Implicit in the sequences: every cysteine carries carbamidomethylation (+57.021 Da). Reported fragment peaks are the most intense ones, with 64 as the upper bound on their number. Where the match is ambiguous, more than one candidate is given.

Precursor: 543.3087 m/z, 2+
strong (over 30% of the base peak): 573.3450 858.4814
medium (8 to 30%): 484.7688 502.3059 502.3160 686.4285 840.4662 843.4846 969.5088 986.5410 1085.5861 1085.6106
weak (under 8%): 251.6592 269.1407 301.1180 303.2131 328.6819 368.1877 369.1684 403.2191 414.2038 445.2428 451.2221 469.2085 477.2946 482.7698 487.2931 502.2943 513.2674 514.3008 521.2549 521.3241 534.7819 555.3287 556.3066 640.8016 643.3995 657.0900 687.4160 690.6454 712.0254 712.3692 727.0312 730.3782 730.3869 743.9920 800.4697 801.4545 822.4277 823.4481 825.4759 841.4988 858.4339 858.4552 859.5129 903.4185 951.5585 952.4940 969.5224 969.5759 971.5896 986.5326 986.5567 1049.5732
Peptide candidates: {"VQGDIAAQRK": 0.99}
Mods: none
Elemental formula: C45H80N16O15
Calculated monoisotopic mass: 1084.5989 Da
Bond coverage: 7 of 9
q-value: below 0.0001
Source protein: Peptide chain release factor 1 (prfA, A0A3M7TDR1)
Location: 287-296
Taxon: Chryseobacterium nematophagum
Observed mass: 1084.603 Da
Residues the ladder does not order: A7-Q8, R9-K10
Annotated peaks: 858.4814 (y8), 573.3450 (y5), 686.4285 (y6), 969.5088 (y9-NH3), 1085.6106 (p), 484.7688 (y9-H2O 2+), 840.4662 (y8-H2O), 986.5410 (y9), 502.3059 (y4), 801.4545 (y7), 513.2674 (b5), 303.2131 (y2)

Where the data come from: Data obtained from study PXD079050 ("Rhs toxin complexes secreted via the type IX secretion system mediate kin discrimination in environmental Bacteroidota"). Sampled organism(s): Chryseobacterium nematophagum. Sample conditions: material: culture supernatant (secreted proteins); time: overnight culture; extract: TCA precipitation. The proteins had been digested by trypsin. Acquisition was done on timsTOF HT.